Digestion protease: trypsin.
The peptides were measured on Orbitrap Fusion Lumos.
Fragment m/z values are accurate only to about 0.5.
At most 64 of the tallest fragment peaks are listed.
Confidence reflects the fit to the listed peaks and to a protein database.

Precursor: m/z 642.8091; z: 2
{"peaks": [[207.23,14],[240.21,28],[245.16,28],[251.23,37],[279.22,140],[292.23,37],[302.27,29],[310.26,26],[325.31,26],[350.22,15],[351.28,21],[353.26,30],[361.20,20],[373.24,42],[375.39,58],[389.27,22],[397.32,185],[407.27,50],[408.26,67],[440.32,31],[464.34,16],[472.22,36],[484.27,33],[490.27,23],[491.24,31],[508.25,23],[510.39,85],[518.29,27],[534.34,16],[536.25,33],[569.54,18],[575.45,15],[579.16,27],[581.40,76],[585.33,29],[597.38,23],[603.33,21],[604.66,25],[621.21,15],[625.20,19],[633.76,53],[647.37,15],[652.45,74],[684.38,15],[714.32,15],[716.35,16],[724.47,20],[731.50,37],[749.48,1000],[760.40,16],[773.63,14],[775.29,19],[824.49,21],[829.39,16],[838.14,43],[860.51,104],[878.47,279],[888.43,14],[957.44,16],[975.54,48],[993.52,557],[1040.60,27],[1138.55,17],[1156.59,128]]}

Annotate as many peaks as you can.
749.48	y(7)
993.52	y(9)
878.47	y(8)
397.32	y(3)
1156.59	y(10)
860.51	y(8)-18 or a(9)
510.39	y(4)
581.40	y(5)
652.45	y(6)
375.39	y(7)^2
407.27	b(4)
731.50	y(7)-18
536.25	b(5)
518.29	b(5)-18
310.26	y(2)
508.25	a(5)
389.27	b(4)-18

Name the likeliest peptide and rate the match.
* GAYDEPAAISYK, probability 99%

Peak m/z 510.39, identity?
Assignment for m/z 510.39: y(4), i.e. the last 4 residues (ISYK), charge 1+.

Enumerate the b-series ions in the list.
b4 and b5.

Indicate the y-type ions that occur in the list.
y2, y3, y4, y5, y6, y7, y8, y9 and y10.

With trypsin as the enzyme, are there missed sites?
Count: 0.